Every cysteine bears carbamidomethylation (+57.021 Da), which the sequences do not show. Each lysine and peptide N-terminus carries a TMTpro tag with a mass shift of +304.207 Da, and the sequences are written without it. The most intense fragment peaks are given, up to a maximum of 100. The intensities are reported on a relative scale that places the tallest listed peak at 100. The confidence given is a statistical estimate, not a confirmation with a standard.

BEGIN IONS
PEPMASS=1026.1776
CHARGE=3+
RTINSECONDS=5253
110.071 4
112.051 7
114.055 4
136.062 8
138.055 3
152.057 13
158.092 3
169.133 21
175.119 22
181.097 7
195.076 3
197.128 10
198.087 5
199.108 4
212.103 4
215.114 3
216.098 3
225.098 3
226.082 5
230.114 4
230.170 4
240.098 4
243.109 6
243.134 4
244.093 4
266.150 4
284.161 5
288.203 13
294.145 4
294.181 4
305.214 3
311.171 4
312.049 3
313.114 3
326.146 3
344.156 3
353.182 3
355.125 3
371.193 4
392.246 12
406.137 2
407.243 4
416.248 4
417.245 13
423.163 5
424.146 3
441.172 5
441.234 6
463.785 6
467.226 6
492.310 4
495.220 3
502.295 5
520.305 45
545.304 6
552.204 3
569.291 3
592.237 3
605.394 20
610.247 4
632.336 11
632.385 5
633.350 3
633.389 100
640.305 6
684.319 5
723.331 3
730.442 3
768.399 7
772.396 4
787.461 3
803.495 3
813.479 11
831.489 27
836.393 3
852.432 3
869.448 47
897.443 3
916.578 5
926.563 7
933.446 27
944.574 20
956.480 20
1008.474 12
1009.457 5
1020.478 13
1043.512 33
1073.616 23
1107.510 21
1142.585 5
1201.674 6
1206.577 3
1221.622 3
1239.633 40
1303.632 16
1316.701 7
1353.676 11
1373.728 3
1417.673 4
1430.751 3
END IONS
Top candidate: SQLPTLEQDGGTQNPVSSPGM[Oxidation]SQELR (0.99)
Elemental formula: C121[13C]7H211N35[15N]2O48S; Precursor mass error: +0.2 ppm; Intensity explained: 81%; Backbone bonds with an ion: 23 of 25; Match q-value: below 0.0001; Neutral mass: 3075.511 Da; Order not fixed by the main ion series: T12-Q13, G20-M21
Peak labels:
* 175.119 = y(1)
* 288.203 = y(2)
* 417.245 = y(3)
* 545.304 = y(4)
* 632.336 = y(5)
* 836.393 = y(7)
* 933.446 = y(8)
* 467.226 = y(8)(2+)
* 1020.478 = y(9)
* 1107.510 = y(10)
* 1206.577 = y(11)
* 1303.632 = y(12)
* 1417.673 = y(13)
* 392.246 = b(1)
* 520.305 = b(2)
* 633.389 = b(3)
* 730.442 = b(4)
* 831.489 = b(5)
* 944.574 = b(6)
* 1073.616 = b(7)
* 1201.674 = b(8)
* 1316.701 = b(9)
* 1373.728 = b(10)
* 1430.751 = b(11)
* 158.092 = y(1)-NH3
* 772.396 = y(7)-CH4SO
* 869.448 = y(8)-CH4SO
* 956.480 = y(9)-CH4SO
* 1043.512 = y(10)-CH4SO
* 1142.585 = y(11)-CH4SO
* 1239.633 = y(12)-CH4SO
* 1353.676 = y(13)-CH4SO
* 502.295 = b(2)-H2O
* 813.479 = b(5)-H2O
* 926.563 = b(6)-H2O
* 492.310 = a(2)
* 605.394 = a(3)
* 803.495 = a(5)
* 916.578 = a(6)
* 169.133 = internal PV-CO
* 181.097 = internal PT-H2O
* 197.128 = internal PV
* 198.087 = internal SQ-H2O
* 199.108 = internal PT
* 212.103 = internal NP
* 215.114 = internal QN-CO
* 216.098 = internal SQ
* 230.114 = internal TQ
* 243.109 = internal QN
* 243.134 = internal LE
* 244.093 = internal QD
* 266.150 = internal PVS-H2O
* 284.161 = internal PVS
* 311.171 = internal NPV
* 326.146 = internal TQN-H2O
* 344.156 = internal TQN
* 353.182 = internal LEQ-H2O
* 371.193 = internal LEQ
* 441.234 = internal PTLE
* 569.291 = internal PTLEQ
* 684.319 = internal PTLEQD
* 305.214 = cleaved tag

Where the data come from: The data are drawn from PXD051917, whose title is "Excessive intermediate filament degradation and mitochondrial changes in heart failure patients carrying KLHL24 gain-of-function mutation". In terms of species, the sample is from Homo sapiens. Cardiomyocytes were lysed in SDS, reduced, alkylated, digested with trypsin, labelled with TMTpro, pooled and split into 20 high-pH fractions. FFPE heart tissue was digested label-free. Both were run on nanoLC C18 with Orbitrap Exploris 480 DDA. Protease used: trypsin. Instrument used: Orbitrap Exploris 480. Fragmentation used: HCD.